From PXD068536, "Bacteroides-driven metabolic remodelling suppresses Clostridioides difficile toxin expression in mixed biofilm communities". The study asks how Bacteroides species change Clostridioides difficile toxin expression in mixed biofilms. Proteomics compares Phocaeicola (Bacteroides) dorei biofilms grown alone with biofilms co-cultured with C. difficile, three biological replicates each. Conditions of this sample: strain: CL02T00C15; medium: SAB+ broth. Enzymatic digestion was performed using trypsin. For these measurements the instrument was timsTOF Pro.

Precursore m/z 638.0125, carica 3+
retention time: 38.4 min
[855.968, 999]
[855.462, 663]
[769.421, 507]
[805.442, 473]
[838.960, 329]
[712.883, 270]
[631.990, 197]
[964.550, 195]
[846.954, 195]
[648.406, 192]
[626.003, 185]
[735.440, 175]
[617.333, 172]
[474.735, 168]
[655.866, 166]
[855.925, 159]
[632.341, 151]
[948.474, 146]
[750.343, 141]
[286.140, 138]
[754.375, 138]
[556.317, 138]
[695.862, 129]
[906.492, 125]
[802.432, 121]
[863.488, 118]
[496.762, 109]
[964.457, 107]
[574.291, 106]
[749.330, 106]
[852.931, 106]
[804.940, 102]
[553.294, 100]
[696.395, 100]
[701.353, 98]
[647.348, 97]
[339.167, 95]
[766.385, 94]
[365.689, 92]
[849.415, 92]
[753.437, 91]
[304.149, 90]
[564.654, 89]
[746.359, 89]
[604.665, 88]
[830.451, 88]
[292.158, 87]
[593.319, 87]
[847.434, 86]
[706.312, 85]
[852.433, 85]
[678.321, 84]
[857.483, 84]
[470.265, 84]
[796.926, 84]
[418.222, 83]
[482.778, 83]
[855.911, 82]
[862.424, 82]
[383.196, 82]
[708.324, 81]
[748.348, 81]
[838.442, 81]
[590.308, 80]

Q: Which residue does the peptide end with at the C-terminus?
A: Lysine, i.e. K.

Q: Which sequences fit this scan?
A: TTTAINQAFTQSPYLKK - confident

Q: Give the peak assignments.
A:
y5	648.406
y6 +S	735.440
y7 +Q	863.488
y8 +T	964.550
y8++	482.778
y9++ +F	556.317
y11++ +QA	655.866
y12++ +N	712.883
y13++ +I	769.421
y14++ +A	804.940
y15++ +T	855.462
b3 +TTT	304.149
b9	948.474
y11-NH3++	647.348
y15-NH3++	846.954
b3-H2O	286.140
b5-H2O	470.265
precursor-NH3+++	632.341
y15++ 13C	855.968

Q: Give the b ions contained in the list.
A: b3 and b9.

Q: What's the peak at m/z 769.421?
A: The ion at m/z 769.421 is y13++, corresponding to the last 13 residues (INQAFTQSPYLKK), charge 2+.

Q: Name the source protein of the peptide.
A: DUF4136 domain-containing protein (FSA04_12940, A0A5C6L666), residues 196 to 212 (other genes whose proteins hold it: 3).